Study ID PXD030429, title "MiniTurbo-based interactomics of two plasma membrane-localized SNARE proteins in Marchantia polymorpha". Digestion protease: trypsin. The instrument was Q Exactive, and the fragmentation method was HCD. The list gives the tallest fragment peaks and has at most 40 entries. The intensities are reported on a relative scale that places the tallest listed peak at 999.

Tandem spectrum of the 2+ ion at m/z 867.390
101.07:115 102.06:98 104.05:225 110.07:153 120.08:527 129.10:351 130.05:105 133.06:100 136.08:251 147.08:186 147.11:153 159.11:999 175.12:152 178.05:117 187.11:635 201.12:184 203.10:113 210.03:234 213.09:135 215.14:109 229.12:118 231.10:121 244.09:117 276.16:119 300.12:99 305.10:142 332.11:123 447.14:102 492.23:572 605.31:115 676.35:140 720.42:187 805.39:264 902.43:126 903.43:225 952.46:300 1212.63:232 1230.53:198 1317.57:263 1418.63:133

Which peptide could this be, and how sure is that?
SVETSDYFEAISEEK
How sure: 0.99

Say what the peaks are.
{"147.11": "y1", "276.16": "y2", "492.23": "y4", "605.31": "y5", "676.35": "y6", "805.39": "y7", "952.46": "y8", "1230.53": "y10", "1317.57": "y11", "1418.63": "y12", "187.11": "b2", "129.10": "y1-H2O", "159.11": "a2", "201.12": "int. IS", "203.10": "int. ET-CO", "213.09": "int. ET-H2O", "229.12": "int. VE", "231.10": "int. ET", "102.06": "Imm-E", "120.08": "Imm-F", "136.08": "Imm-Y"}

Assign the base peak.
The peak at m/z 159.11 is a2: the first 2 residues (SV), charge 1+, minus CO.

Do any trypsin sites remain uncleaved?
No site was missed.

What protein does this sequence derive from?
Uncharacterized protein (AXG93_938s1040, A0A176VRJ9), residues 1720 to 1734 (not unique: other genes encoding it, 1).